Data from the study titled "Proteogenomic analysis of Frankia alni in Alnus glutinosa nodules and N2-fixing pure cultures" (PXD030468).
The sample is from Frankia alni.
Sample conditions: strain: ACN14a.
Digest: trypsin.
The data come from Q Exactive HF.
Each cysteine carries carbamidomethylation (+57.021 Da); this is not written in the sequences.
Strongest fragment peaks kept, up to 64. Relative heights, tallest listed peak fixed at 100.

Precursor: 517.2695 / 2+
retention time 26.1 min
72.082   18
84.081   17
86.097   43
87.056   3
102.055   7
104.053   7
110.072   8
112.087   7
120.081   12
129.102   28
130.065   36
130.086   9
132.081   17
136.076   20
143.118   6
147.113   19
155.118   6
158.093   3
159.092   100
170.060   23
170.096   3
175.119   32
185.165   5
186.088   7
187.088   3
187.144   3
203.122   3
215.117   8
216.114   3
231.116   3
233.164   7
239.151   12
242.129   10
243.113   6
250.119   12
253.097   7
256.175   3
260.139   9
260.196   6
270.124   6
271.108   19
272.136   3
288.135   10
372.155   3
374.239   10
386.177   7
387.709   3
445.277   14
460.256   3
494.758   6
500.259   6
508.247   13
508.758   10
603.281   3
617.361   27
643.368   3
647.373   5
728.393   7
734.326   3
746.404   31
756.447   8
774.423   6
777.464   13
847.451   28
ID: WTETAANIK
P(correct): 99%
Could also be: none
Elemental formula: C46H72N12O15
Bonds covered: 7 of 8
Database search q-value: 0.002
From protein: Adenosylhomocysteinase (ahcY, Q0RAY6)
Location: 177-185
Species: Frankia alni
Residues the ladder does not order: T4-A5
Fragment matches:
| m/z | ion |
|---|---|
| 159.09 | imm(W) |
| 86.10 | imm(L/I) |
| 746.40 | y7 |
| 129.10 | y1-H2O |
| 847.45 | y8 |
| 617.36 | y6 |
| 147.11 | y1 |
| 84.08 | imm(K-NH3) |
| 445.28 | y4 |
| 288.14 | b2 |
| 508.76 | prec-NH3^2+ |
| 374.24 | y3 |
| 260.14 | a2 |
| 130.09 | y1-NH3 |
| 728.39 | y7-H2O |
| 186.09 | internal AN |
| 102.06 | imm(E) |
| 260.20 | y2 |
| 270.12 | b2-H2O |
| 87.06 | imm(N) |
| 158.09 | internal AN-CO |